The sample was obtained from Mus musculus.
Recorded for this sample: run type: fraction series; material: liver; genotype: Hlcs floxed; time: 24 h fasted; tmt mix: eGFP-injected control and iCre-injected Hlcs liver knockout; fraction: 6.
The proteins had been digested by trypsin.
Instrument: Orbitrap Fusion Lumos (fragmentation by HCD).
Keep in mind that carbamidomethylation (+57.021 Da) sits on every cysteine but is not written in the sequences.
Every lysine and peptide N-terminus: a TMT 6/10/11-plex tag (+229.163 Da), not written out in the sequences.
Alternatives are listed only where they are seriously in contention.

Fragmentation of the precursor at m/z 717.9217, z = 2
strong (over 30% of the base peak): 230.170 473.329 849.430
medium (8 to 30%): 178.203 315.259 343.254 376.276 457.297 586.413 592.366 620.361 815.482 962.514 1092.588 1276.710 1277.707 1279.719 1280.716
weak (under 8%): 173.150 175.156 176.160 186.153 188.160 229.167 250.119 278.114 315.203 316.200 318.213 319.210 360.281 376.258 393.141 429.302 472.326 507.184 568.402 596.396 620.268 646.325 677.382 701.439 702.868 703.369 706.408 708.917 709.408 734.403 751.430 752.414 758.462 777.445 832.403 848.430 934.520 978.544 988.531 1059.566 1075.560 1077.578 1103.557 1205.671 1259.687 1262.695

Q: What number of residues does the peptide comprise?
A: Peptide length = 9 residues.

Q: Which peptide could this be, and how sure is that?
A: INYGGDIPK
Confidence in the match: 99%

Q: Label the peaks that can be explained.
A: 230.17 whole tag, 250.12 int(NY-CO), 278.11 int(NY), 315.26 a1, 343.25 b1, 376.28 y1, 393.14 int(YGGD), 429.30 a2, 457.30 b2, 473.33 y2, 568.40 y3-H2O, 586.41 y3, 592.37 a3, 620.36 b3, 677.38 b4, 701.44 y4, 706.41 a5, 708.92 prec-H2O^2, 709.41 prec-NH3^2, 734.40 b5, 758.46 y5, 815.48 y6, 832.40 b6-NH3, 849.43 b6, 934.52 a7, 962.51 b7, 978.54 y7, 1059.57 b8, 1075.56 y8-NH3, 1092.59 y8

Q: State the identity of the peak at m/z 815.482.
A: m/z 815.482 is identified as y6, representing the last 6 residues (GGDIPK), charge 1+.

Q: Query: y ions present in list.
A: y1, y2, y3, y4, y5, y6, y7 and y8.

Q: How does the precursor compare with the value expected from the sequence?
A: The error is +0.3 ppm, given a calculated m/z of 717.9215.

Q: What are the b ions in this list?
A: b1, b2, b3, b4, b5, b6, b7 and b8.